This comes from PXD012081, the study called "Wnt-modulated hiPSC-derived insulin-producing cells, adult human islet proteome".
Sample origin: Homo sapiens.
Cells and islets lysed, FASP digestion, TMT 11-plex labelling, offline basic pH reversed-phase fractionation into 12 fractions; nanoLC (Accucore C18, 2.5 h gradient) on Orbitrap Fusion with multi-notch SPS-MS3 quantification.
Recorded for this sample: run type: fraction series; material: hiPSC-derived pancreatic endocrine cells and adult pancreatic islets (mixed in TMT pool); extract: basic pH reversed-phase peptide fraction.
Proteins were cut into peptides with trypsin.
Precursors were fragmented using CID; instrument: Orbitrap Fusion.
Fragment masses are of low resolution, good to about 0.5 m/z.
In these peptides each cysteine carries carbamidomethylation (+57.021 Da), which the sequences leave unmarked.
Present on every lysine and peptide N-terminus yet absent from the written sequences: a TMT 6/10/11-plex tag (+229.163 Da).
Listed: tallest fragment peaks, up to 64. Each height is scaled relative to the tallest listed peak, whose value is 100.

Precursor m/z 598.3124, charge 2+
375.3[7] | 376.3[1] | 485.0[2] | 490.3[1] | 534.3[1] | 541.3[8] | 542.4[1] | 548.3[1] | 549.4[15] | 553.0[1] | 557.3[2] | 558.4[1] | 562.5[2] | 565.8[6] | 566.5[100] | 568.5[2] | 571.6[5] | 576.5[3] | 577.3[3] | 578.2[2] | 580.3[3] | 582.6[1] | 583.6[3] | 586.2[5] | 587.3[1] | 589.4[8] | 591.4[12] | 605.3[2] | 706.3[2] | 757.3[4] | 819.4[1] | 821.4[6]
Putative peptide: M(ox)IN(deam)TDLSR
Certainty: almost certain
Modified residues: oxidation on M1 and deamidation on N3
Elemental formula: C46[13C]4H87N12[15N]O18S
Theoretical neutral mass: 1194.6117 Da
Matched intensity: 18%
Bond coverage: 2 of 7
Source protein: Large ribosomal subunit protein uL4 (RPL4, P36578)
Position in protein: 284-291
Species: Homo sapiens
Fragment assignments: 591.4 -> y5 | 589.4 -> prec-H2O++ | 375.3 -> y3 | 821.4 -> b5 | 577.3 -> a3 | 605.3 -> b3 | 376.3 -> y3 iso1